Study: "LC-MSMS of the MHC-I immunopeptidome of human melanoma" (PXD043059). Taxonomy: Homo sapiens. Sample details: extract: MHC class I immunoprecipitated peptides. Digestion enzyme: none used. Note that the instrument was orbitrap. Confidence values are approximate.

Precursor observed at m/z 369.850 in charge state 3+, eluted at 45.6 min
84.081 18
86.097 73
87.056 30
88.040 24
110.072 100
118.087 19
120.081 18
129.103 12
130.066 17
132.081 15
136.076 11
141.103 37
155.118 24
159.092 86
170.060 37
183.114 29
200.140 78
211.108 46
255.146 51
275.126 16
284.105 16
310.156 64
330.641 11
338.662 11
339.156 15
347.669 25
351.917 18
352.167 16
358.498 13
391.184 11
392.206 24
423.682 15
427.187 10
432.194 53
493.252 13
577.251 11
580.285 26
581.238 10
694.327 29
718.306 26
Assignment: NLWNSTHHV - almost certain, 99%
Mods: none
Chemical formula: C49H70N16O14
Theoretical neutral mass: 1106.5257 Da
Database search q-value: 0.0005
Protein match: Receptor-type tyrosine-protein phosphatase kappa (PTPRK, Q15262)
Observed mass: 1106.528 Da
Order not fixed by the main ion series: N1-W3
Identified fragments: 118.087 = y1 | 255.146 = y2 | 392.206 = y3 | 493.252 = y4 | 580.285 = y5 | 694.327 = y6 | 347.669 = y6++ | 338.662 = y6-H2O++ | 339.156 = y6-NH3++ | 432.194 = y7-NH3++ | 211.108 = b2-NH3 | 87.056 = a1 | 200.140 = a2 | 275.126 = HH internal | 86.097 = Imm-L/I | 110.072 = Imm-H | 159.092 = Imm-W